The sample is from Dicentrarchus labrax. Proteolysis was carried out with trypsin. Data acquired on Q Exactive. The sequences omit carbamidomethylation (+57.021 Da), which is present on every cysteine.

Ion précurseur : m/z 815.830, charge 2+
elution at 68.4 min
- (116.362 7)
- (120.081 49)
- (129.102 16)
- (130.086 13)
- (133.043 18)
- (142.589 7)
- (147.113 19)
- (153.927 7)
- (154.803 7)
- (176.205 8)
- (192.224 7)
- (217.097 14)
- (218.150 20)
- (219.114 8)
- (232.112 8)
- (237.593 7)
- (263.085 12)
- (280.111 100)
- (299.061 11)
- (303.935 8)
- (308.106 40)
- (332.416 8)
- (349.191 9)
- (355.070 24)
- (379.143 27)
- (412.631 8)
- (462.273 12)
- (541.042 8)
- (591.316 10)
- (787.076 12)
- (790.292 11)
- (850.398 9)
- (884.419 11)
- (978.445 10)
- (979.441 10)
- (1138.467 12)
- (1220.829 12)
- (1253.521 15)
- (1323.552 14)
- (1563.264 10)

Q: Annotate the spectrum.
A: 120.08 -> F immonium, 129.10 -> y(1)-18, 130.09 -> y(1)-17, 133.04 -> a(1), 147.11 -> y(1), 218.15 -> y(2), 219.11 -> int(FA), 280.11 -> a(2), 308.11 -> b(2), 349.19 -> y(3), 379.14 -> b(3), 462.27 -> y(4), 591.32 -> y(5), 978.45 -> y(8), 979.44 -> y(8) isotope, 1138.47 -> y(9), 1323.55 -> y(11)

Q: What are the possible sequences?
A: CFANCEEEELMAK
How sure: almost certain
Alternative assignments: none close

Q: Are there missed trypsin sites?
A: Zero.

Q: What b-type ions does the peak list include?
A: b2 and b3.

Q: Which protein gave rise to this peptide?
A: Retinol dehydrogenase 14b (rdh14b, A0A8C4IAB2), residues 289 to 301.

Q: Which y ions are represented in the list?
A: y1, y2, y3, y4, y5, y8, y9 and y11.